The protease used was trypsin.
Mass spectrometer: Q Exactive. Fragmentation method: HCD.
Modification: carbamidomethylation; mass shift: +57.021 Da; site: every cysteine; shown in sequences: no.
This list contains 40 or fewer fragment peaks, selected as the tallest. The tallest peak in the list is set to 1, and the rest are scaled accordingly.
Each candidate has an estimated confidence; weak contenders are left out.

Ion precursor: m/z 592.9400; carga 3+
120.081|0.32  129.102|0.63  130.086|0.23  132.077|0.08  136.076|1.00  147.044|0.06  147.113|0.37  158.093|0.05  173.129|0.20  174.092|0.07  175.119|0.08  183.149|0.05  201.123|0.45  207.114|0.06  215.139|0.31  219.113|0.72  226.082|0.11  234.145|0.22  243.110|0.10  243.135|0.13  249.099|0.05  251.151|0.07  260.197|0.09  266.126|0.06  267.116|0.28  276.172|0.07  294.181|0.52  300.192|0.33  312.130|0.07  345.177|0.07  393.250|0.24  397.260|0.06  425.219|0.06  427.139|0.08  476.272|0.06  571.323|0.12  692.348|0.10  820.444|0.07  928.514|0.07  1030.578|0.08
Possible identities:
1. YMCEHQE(me)TISSHLK (35%)
2. something else (65%)
Measured neutral mass: 1775.798 Da
Fragment assignments: y1-H2O = 129.102, y1-NH3 = 130.086, imm(Y) = 136.076, y1 = 147.113, y2 = 260.197, a2 = 267.116, int. SSH = 312.130, y3 = 397.260, int. ISSH = 425.219, int. CEH = 427.139, y5 = 571.323, y8 = 928.514